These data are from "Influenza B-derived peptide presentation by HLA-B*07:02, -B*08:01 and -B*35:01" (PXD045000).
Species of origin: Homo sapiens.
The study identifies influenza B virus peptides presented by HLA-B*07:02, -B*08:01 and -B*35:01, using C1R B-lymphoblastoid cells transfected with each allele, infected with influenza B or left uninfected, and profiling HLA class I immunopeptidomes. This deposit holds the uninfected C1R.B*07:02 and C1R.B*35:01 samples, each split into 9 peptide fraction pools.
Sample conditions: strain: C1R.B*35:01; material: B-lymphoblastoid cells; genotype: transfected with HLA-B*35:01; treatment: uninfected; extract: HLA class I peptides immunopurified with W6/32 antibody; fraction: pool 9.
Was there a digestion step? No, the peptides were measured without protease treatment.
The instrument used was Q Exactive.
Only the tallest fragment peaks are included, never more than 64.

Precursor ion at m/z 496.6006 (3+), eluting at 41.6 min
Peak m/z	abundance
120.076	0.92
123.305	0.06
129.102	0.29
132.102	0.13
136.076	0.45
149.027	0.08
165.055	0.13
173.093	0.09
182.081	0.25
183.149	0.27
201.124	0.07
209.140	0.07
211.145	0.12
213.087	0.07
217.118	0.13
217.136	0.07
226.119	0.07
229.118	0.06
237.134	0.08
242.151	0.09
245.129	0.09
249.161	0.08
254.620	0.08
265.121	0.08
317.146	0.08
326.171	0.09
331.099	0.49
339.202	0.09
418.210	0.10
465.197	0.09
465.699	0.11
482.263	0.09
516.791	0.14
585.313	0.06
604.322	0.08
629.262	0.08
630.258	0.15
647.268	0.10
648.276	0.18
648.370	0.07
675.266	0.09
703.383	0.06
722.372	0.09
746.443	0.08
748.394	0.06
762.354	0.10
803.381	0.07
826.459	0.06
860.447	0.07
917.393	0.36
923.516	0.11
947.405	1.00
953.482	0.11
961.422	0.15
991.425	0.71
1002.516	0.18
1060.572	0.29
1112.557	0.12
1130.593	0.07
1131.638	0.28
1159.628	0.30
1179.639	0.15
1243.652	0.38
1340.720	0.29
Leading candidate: FPIQAKTFHHVY
Assignment confidence: 0.99
Molecular formula: C73H102N18O16
Precursor mass error: +5.3 ppm
Explained intensity: 19%
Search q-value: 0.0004
Order not shown by the fragments: A5-K6, T7-H9
Matched peaks: imm(Y) 136.076, y10 1243.652, y11 1340.720, y1 182.081, y8 1002.516, y9-H2O 1112.557, y3 418.210, b2 245.129, b10++ 604.322, y6 803.381, y9 1130.593, a2 217.136